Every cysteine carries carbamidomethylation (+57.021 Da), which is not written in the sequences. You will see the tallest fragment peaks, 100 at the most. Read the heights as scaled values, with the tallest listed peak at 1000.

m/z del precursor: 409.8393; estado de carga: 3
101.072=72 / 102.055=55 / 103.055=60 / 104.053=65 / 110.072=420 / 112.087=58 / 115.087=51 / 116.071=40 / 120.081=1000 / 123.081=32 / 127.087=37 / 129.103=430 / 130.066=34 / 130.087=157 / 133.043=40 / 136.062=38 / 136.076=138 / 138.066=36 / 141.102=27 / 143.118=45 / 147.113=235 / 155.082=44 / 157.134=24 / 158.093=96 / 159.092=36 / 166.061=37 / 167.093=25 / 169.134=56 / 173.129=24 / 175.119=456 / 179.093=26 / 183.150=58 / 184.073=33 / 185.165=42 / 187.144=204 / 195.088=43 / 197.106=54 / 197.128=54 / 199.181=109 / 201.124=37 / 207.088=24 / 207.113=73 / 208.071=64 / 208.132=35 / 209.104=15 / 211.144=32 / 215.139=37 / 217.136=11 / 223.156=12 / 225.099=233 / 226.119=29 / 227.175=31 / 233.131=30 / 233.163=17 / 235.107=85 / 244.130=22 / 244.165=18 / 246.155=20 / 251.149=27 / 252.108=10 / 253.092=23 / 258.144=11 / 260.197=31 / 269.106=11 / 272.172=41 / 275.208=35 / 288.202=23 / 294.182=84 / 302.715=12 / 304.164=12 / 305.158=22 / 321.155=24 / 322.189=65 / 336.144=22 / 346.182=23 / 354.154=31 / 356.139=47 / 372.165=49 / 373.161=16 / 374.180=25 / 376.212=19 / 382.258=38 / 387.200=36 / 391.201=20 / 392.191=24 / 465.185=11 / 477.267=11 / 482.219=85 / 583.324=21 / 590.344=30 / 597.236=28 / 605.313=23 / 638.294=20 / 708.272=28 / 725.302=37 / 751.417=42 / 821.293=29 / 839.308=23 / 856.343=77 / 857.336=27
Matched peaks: y(1) (175.119) | y(2) (322.189) | y(3) (482.219) | y(4) (597.236) | y(5) (725.302) | y(6) (856.343) | b(2) (235.107) | b(3) (372.165) | b(4)^2+ (252.108) | y(1)-NH3 (158.093) | y(2)-NH3 (305.158) | y(3)-NH3 (465.185) | y(5)-NH3 (708.272) | y(6)-NH3 (839.308) | b(3)-H2O (354.154) | a(2) (207.113) | internal SH-H2O (207.088) | internal SH (225.099) | internal HM (269.106) | internal SHM (356.139) | imm. Q (101.072) | imm. M (104.053) | imm. H (110.072) | imm. R-NH3 (112.087) | imm. F (120.081) | imm. C(cam) (133.043)
Proposed peptides:
  FSHMQDCFR - 99%
Elemental formula: C52H74N16O15S2; Theoretical neutral mass: 1226.4961 Da; Intensity explained: 48%; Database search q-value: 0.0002; Source protein: Mitochondrial intermembrane space import and assembly protein 40 (mia-40, Q7S3S2); Taxon: Neurospora crassa; Observed mass: 1226.496 Da

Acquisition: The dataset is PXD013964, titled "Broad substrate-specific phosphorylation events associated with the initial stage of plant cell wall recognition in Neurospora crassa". The sample derives from Neurospora crassa. Sample conditions: strain: FGSC 2489; genotype: wild type; medium: Vogel's salts, pre-grown on 2% sucrose; treatment: glucomannodextrins; dose: 2 mM; time: 2 minute; extract: IMAC phosphopeptide enrichment. Digestion: trypsin. Mass spectrometer used: Q Exactive.